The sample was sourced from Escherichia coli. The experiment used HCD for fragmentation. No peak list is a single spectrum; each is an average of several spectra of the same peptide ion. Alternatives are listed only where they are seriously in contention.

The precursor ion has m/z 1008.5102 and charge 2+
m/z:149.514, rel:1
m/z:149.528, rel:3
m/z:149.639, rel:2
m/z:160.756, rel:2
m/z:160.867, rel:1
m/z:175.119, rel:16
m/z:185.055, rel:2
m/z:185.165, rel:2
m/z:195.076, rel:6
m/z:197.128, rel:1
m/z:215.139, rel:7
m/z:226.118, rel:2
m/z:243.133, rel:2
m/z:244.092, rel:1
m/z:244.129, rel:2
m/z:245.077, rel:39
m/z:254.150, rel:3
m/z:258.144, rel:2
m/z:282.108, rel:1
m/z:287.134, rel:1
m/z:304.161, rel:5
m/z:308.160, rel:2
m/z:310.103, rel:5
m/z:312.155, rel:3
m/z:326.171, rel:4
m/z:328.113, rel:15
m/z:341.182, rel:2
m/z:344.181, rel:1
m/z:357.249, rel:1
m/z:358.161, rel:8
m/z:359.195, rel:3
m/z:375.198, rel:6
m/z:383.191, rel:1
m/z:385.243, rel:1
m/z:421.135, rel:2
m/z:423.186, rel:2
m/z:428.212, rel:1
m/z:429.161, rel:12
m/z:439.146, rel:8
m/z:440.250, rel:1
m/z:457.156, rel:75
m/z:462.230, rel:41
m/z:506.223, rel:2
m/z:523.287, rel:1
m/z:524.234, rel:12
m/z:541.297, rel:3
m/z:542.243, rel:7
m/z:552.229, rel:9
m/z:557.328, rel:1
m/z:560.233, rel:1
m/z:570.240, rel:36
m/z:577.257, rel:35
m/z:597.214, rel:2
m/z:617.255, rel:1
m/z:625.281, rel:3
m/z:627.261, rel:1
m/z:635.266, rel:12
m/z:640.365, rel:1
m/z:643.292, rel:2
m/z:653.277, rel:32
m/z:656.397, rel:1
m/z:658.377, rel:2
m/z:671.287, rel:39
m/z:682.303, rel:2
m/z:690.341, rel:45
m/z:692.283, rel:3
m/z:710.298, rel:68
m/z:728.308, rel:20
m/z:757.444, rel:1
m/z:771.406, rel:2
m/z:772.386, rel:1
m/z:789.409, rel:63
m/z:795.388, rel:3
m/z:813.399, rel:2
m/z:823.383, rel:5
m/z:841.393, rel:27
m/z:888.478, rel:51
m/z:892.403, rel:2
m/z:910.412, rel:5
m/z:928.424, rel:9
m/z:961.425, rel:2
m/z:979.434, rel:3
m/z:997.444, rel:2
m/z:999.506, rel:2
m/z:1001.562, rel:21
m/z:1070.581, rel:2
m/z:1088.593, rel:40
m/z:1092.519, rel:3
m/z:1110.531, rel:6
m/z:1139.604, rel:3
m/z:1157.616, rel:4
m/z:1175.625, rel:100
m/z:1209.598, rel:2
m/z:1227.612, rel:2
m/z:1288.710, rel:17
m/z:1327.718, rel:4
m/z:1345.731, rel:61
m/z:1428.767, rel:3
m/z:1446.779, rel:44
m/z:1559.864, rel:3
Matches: {"Q(-17.03)TDELTGLSSLVVLDSAER": 0.99}
Chemical formula: C85H142N22O34
Calculated monoisotopic mass: 2015.0059 Da
Intensity explained: 91%
Backbone bonds with an ion: 16 of 18
Protein match: DNA-directed RNA polymerase subunit beta' (rpoC, P0A8T7)
Order not shown by the fragments: Q1-D3
Peak annotations: y11 at 1175.625, b4 at 457.156, b7-H2O at 710.298, y7 at 789.409, y13 at 1345.731, y8 at 888.478, y6 at 690.341, y14 at 1446.779, y4 at 462.230, y10 at 1088.593, int(DE) at 245.077, b6 at 671.287, b5 at 570.240, y5 at 577.257, b6-H2O at 653.277, b8 at 841.393, y9 at 1001.562, b7 at 728.308, y12 at 1288.710, y1 at 175.119, b3 at 328.113, a4 at 429.161, b9 at 928.424, b5-H2O at 552.229, int(DEL) at 358.161, b4-H2O at 439.146, a5 at 542.243, int(LT) at 215.139, y3 at 375.198, b2-H2O at 195.076, b11-H2O at 1110.531, y2 at 304.161, b8-H2O at 823.383, b9-H2O at 910.412, b3-H2O at 310.103, y11-H2O at 1157.616, int(ELT-H2O) at 326.171, y13-H2O at 1327.718, y14-H2O at 1428.767, y15 at 1559.864, int(TGLS) at 359.195, b10-H2O at 997.444, precursor-H2O 2+ at 999.506, b12 at 1227.612, a8 at 813.399, int(EL) at 243.133, a6 at 643.292, int(GLS) at 258.144, b12-H2O at 1209.598, y10-H2O at 1070.581, int(LT-H2O) at 197.128, int(ELT) at 344.181, y5-NH3 at 560.233, y7-NH3 at 772.386, int(LTGL) at 385.243, y2-NH3 at 287.134